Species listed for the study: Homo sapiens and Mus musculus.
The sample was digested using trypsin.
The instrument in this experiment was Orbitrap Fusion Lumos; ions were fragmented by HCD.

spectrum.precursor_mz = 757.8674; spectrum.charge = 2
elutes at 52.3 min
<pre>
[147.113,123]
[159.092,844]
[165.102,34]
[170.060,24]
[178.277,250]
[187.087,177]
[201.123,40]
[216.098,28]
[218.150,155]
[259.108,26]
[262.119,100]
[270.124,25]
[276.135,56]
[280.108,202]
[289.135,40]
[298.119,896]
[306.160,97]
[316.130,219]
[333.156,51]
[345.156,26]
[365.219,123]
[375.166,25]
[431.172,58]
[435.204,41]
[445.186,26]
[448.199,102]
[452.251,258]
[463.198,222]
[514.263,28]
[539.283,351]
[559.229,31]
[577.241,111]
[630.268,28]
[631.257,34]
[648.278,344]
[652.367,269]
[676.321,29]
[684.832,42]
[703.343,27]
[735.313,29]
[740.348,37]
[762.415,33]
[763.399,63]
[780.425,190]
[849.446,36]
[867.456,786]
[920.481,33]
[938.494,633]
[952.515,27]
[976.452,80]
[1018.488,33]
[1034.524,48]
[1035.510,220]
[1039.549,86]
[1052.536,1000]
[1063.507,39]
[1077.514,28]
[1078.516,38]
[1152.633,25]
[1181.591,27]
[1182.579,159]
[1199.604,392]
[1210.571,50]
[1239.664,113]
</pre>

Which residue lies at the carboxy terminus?
Lysine (K).

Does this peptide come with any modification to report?
Affirmative: acetylation on the N-terminus.

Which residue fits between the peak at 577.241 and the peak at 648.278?
A difference of 71.037 is observed; it matches alanine (A), residue mass 71.037.

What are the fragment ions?
147.11: y(1)+; 218.15: y(2)+; 365.22: y(3)+; 452.25: y(4)+; 539.28: y(5)+; 652.37: y(6)+; 780.43: y(7)+; 867.46: y(8)+; 938.49: y(9)+; 1052.54: y(10)+; 1199.60: y(11)+; 316.13: b(2)+; 463.20: b(3)+; 577.24: b(4)+; 648.28: b(5)+; 735.31: b(6)+; 976.45: b(8)+; 201.12: y(2)-NH3+; 762.42: y(7)-H2O+; 763.40: y(7)-NH3+; 849.45: y(8)-H2O+; 920.48: y(9)-H2O+; 1034.52: y(10)-H2O+; 1035.51: y(10)-NH3+; 1181.59: y(11)-H2O+; 1182.58: y(11)-NH3+; 684.83: y(12)-NH3++; 298.12: b(2)-H2O+; 445.19: b(3)-H2O+; 559.23: b(4)-H2O+; 630.27: b(5)-H2O+; 631.26: b(5)-NH3+; 435.20: a(3)+; 216.10: SQ internal; 262.12: FN internal; 333.16: FNA internal; 448.20: WFN internal; 159.09: immonium W

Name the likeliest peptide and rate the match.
{"[+42.0106]-SWFNASQLSSFAK": "confident"}